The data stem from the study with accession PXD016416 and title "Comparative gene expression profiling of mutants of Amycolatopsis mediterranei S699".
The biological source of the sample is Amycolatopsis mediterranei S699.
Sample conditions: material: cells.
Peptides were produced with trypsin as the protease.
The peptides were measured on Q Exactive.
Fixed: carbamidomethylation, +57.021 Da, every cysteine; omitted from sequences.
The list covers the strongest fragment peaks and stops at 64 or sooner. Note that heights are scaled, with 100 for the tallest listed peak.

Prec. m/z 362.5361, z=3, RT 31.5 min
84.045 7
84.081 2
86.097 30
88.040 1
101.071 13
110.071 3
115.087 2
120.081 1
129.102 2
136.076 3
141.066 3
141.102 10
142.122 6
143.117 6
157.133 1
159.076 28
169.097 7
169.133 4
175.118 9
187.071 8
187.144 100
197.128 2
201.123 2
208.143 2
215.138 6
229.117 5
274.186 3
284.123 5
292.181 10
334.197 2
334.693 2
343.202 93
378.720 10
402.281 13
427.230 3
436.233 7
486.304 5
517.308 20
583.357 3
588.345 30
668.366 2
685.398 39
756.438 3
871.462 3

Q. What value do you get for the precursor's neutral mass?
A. The value is 1084.586 Da, the product of (m/z − 1.00728) and 3.

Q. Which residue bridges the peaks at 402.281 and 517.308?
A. The gap equals 115.027 and corresponds to aspartate (D), which has a residue mass of 115.027.

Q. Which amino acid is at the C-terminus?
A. Arginine (R)

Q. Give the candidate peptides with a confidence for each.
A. TIDAPADKVR
Confidence: confident

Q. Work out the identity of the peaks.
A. 84.081 is K-NH3 immonium, 86.097 is L/I immonium, 88.040 is D immonium, 141.102 is internal-AP-CO, 159.076 is internal-DA-CO, 169.097 is internal-AP, 175.118 is y1+, 187.071 is internal-DA, 187.144 is a2+, 197.128 is b2-H2O+, 201.123 is internal-ID-CO, 215.138 is b2+, 229.117 is internal-ID, 274.186 is y2+, 284.123 is internal-DAP, 334.197 is y6-H2O++, 334.693 is y6-NH3++, 343.202 is y6++, 378.720 is y7++, 402.281 is y3+, 427.230 is y8-H2O++, 436.233 is y8++, 517.308 is y4+, 588.345 is y5+, 668.366 is y6-NH3+, 685.398 is y6+, 756.438 is y7+, 871.462 is y8+